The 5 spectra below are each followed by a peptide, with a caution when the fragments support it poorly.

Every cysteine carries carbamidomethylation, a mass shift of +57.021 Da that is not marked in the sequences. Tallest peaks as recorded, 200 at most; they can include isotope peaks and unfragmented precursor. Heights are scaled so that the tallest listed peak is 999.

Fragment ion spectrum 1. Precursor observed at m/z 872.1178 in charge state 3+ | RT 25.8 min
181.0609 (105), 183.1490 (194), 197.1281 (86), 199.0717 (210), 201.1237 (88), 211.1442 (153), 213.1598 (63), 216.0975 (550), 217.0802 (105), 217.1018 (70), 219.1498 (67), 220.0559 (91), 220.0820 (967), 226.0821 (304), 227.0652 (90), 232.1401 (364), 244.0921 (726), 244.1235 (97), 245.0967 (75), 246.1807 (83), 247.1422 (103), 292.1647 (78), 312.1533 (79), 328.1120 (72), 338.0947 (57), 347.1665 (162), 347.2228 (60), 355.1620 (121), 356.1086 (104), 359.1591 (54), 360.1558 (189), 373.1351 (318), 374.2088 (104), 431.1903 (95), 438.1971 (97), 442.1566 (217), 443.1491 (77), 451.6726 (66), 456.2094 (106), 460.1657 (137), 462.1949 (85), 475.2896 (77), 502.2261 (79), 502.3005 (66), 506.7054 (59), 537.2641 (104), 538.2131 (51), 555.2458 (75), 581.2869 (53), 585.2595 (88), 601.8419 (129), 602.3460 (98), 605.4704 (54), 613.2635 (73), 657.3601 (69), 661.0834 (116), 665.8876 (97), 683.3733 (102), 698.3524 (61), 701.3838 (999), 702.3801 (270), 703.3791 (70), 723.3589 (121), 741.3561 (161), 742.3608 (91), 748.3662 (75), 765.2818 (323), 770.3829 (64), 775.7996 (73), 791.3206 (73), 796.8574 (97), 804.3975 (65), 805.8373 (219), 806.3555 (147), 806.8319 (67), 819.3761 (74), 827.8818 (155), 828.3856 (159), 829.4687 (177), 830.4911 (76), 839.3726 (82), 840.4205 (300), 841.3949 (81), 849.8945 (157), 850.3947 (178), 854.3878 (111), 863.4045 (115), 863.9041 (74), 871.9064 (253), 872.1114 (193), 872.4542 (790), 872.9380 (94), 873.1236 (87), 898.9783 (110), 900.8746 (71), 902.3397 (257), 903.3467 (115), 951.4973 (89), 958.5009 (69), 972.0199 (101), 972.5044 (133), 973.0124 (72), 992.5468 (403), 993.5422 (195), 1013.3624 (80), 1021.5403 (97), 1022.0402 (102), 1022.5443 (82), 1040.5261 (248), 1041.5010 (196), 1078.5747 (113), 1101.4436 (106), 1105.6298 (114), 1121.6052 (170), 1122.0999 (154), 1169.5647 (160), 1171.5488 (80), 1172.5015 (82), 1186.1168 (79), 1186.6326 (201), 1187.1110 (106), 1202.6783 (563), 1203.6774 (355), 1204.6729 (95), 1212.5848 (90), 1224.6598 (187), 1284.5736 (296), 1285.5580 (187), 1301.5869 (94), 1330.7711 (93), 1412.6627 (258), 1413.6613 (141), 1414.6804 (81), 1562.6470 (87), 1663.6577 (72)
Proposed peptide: NEESLVFVQTDKPIYKPEQTVK plus a sodium ion in place of a proton (+21.982 Da), site not determined - 0.90
Peak annotations: int. PI-CO at 183.15 | int. ES-H2O at 199.07 | int. SL at 201.12 | int. PI at 211.14 | int. LV at 213.16 | a2 at 216.10 | int. ES at 217.08 | a2 isotope at 217.10 | int. VF-CO at 219.15 | b2-H2O at 226.08 | b2-NH3 at 227.07 | b2 at 244.09 | b2 isotope at 245.10 | y2 at 246.18 | int. VF at 247.14 | int. YK at 292.16 | y3 at 347.22 | int. PEQ at 355.16 | b3-NH3 at 356.11 | b3 at 373.14 | int. PIY at 374.21 | b4-H2O at 442.16 | int. PEQT at 456.21 | b4 at 460.17 | y4 at 475.29 | int. KPIY at 502.30 | b5-H2O at 555.25 | y10++ at 601.84 | y10++ isotope at 602.35 | y11++ at 665.89 | y6-H2O at 683.37 | y6 at 701.38 | b7 at 819.38 | y7 at 829.47 | y14-NH3++ at 840.42 | precursor+++ at 872.11 | y16++ at 972.02 | y8 at 992.55 | y8 isotope at 993.54 | y17++ at 1021.54 | y17++ isotope at 1022.04 | y17++ 2nd isotope at 1022.54 | y9 at 1105.63 | y19++ at 1121.61 | y19++ isotope at 1122.10 | y20++ at 1186.12 | y10 at 1202.68 | y10 isotope at 1203.68 | y10 2nd isotope at 1204.67 | b11 at 1284.57 | y11 at 1330.77 | b12 at 1412.66 | b12 isotope at 1413.66

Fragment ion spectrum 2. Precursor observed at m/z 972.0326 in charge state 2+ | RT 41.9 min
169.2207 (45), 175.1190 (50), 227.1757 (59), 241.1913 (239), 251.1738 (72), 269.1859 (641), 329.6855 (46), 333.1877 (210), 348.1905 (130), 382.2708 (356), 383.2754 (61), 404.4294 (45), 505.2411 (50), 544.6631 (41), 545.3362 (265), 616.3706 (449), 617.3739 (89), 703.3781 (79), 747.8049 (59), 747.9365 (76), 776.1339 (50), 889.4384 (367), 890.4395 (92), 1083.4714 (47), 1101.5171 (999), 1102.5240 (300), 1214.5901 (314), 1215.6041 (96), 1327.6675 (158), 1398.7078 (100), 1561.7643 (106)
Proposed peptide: (+42.01)-LLIYAILPDGEVVGDSAR - 0.90
Precursor mass error: +4.9 ppm | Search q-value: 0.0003 | Order not fixed by the main ion series: L1-L2, P8-D9, G10-E11, G14-D15, S16-A17
Peak annotations: y1 at 175.12 | int. LI at 227.18 | a2 at 241.19 | b2-H2O at 251.17 | b2 at 269.19 | y3 at 333.19 | int. IYA at 348.19 | b3 at 382.27 | b3 isotope at 383.28 | y5 at 505.24 | b4 at 545.34 | b5 at 616.37 | b5 isotope at 617.37 | y7 at 703.38 | y9 at 889.44 | y9 isotope at 890.44 | y11 at 1101.52 | y11 isotope at 1102.52 | y12 at 1214.59 | y12 isotope at 1215.60 | y13 at 1327.67 | y14 at 1398.71 | y15 at 1561.76

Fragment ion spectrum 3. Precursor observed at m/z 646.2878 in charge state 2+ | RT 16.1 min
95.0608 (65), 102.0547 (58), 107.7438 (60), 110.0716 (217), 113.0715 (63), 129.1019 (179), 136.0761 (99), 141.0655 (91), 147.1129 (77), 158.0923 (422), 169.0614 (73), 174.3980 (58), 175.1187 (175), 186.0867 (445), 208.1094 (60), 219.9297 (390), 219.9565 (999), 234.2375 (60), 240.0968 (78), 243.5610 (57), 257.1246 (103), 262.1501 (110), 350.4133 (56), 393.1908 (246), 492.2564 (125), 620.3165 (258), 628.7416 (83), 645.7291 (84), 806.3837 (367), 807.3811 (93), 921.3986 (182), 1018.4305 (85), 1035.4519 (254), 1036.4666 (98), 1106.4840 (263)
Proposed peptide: NAANN(+0.98)GEQVMSR - 0.99
Precursor mass error: -0.9 ppm | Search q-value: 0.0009 | Order not fixed by the main ion series: N1-A2, G6-E7
Peak annotations: E immonium at 102.05 | a2 at 158.09 | b2-NH3 at 169.06 | y1 at 175.12 | b2 at 186.09 | b3-NH3 at 240.10 | b3 at 257.12 | y2 at 262.15 | y3 at 393.19 | y4 at 492.26 | y5 at 620.32 | y7 at 806.38 | y7 isotope at 807.38 | y8 at 921.40 | y9-NH3 at 1018.43 | y9 at 1035.45 | y10 at 1106.48

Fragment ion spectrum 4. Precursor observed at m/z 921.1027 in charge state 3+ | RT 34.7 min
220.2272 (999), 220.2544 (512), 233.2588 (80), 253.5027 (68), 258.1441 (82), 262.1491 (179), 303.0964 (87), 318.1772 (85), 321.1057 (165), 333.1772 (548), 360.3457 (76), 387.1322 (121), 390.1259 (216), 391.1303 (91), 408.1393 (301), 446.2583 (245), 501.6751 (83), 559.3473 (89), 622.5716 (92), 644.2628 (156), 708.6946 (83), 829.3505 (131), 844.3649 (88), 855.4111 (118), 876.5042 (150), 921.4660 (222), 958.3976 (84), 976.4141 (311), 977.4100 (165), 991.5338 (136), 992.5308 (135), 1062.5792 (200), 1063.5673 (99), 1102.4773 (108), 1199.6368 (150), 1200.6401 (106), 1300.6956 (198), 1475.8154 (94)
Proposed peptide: (+42.01)-YDSVHGQFPCEVTHADGFLLIGEK - 0.90
Precursor mass error: +0.3 ppm | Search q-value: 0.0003 | Order not fixed by the main ion series: Y1-D2, V4-H5, G6-Q7, P9-V12, G17-L19, G22-K24
Peak annotations: y2-H2O at 258.14 | b2-H2O at 303.10 | b2 at 321.11 | y3 at 333.18 | int. PCE at 387.13 | b3-H2O at 390.13 | b3-H2O isotope at 391.13 | b3 at 408.14 | y4 at 446.26 | y5 at 559.35 | b5 at 644.26 | b7 at 829.35 | y8 at 876.50 | b8-H2O at 958.40 | b8 at 976.41 | b8 isotope at 977.41 | y9 at 991.53 | y9 isotope at 992.53 | y10 at 1062.58 | y11 at 1199.64 | y11 isotope at 1200.64 | y12 at 1300.70

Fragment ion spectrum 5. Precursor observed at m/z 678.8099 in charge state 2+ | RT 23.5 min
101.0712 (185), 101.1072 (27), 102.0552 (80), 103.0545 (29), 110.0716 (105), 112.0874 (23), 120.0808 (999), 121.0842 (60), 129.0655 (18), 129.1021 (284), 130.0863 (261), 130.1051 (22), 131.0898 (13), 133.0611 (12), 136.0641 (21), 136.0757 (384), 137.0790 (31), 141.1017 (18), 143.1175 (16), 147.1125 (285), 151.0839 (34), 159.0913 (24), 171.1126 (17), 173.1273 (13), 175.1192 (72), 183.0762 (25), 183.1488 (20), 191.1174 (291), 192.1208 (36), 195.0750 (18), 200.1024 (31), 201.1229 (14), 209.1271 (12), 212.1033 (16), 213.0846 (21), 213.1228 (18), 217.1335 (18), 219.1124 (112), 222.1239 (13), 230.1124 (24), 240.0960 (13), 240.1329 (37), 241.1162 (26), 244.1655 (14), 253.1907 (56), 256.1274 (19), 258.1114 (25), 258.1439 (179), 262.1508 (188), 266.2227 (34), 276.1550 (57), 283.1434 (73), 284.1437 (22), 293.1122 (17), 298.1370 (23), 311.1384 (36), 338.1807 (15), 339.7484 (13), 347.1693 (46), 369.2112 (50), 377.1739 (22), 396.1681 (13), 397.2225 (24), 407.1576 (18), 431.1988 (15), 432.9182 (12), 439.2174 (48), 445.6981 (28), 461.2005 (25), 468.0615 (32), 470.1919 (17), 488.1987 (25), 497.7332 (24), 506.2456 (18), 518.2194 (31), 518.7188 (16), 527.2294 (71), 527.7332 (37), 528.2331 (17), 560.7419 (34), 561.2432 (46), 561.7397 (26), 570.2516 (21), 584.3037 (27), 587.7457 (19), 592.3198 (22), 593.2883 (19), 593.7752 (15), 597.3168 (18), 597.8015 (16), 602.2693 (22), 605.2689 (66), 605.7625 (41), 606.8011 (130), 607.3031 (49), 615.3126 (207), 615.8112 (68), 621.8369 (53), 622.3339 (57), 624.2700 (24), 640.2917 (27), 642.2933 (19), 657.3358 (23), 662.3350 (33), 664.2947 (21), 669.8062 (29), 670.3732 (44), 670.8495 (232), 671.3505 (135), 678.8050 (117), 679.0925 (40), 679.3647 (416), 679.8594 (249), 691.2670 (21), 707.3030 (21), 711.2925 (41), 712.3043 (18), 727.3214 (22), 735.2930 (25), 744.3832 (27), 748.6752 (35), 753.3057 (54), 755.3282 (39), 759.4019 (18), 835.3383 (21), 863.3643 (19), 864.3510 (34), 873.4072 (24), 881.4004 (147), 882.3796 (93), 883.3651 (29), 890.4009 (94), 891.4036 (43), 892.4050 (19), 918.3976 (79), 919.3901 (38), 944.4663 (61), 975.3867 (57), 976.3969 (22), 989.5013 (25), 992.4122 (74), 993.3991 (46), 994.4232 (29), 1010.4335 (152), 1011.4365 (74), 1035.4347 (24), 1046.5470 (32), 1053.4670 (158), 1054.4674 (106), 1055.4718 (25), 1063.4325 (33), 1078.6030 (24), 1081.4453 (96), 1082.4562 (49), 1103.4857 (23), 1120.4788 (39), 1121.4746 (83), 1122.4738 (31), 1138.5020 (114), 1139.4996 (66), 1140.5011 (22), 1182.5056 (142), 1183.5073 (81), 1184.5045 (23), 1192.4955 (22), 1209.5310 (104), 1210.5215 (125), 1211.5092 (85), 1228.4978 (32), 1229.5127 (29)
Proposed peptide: unassigned

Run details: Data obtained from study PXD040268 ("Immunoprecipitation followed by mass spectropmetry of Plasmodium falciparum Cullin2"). The specimen is from Plasmodium falciparum 3D7. The study identifies interaction partners of Plasmodium falciparum Cullin-2 by anti-HA immunoprecipitation and mass spectrometry. Parasites expressing HA-tagged Cullin-2 (cDDHA knock-in, kept on trimethoprim) were compared with wild-type parasite control immunoprecipitates in three experiments. Sample conditions: material: asexual blood-stage parasites (saponin-isolated); genotype: PfCullin-2-cDDHA knock-in (HA-tagged); treatment: bait PfCullin-2-HA; extract: anti-HA immunoprecipitate. Digest: trypsin. Recorded with HCD fragmentation (instrument: Q Exactive HF).